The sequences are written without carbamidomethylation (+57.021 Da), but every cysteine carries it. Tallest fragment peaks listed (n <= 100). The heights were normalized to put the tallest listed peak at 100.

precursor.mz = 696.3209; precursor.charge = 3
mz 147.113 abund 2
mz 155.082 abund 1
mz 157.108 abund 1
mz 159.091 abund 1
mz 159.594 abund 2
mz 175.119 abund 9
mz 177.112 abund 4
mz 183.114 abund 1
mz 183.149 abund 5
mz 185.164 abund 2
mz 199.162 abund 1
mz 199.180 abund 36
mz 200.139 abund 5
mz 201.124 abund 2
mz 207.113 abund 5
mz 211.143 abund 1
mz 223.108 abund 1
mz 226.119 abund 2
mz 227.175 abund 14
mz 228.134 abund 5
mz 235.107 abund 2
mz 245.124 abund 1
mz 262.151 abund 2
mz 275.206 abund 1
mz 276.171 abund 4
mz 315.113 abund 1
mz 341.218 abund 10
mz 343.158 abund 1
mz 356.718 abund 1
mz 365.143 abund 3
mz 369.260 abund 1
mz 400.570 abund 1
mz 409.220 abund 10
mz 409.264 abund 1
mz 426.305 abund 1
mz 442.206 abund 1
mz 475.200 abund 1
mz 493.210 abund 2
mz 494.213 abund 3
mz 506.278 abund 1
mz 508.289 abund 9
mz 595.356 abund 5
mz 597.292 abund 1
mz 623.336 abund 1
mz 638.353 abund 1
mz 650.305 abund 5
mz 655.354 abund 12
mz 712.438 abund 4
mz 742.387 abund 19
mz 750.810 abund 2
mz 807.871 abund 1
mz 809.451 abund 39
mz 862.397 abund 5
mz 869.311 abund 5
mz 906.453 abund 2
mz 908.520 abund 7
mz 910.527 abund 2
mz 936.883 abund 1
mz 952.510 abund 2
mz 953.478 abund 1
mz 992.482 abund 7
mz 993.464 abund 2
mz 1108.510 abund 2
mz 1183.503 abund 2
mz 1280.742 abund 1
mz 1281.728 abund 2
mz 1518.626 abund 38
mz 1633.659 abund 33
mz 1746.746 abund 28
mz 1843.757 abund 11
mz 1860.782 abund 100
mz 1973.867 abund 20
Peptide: LLNLDGTCADSYSFVFSR and a sodium ion in place of a proton (+21.982 Da), position not fixed by the fragments
Probability: 90%
Competing matches: nothing close
Source protein: Retinol-binding protein 4 (RBP4, P02753)
Protein positions: 140-157
Observed mass: 2085.941 Da
Fragment matches: 175.119 y1 | 262.151 y2 | 409.220 y3 | 508.289 y4 | 655.354 y5 | 742.387 y6 | 992.482 y8 | 1518.626 y13 | 1633.659 y14 | 1746.746 y15 | 1860.782 y16 | 1973.867 y17 | 227.175 b2 | 341.218 b3 | 157.108 y1-H2O | 245.124 y2-NH3 | 1183.503 y10-NH3 | 750.810 y13-H2O^2 | 1843.757 y16-NH3 | 199.180 a2 | 200.139 int. LN-CO | 207.113 int. SF-CO | 228.134 int. LN | 235.107 int. SF | 343.158 int. NLD

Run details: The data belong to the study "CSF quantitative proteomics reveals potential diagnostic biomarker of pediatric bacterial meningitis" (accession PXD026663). Species sampled: Homo sapiens. Sample details: material: cerebrospinal fluid. Proteolysis was carried out with trypsin. The peptides were measured on Q Exactive. Peaks come from MaxQuant's processed lists, in which most multiply charged fragments are given as 1+.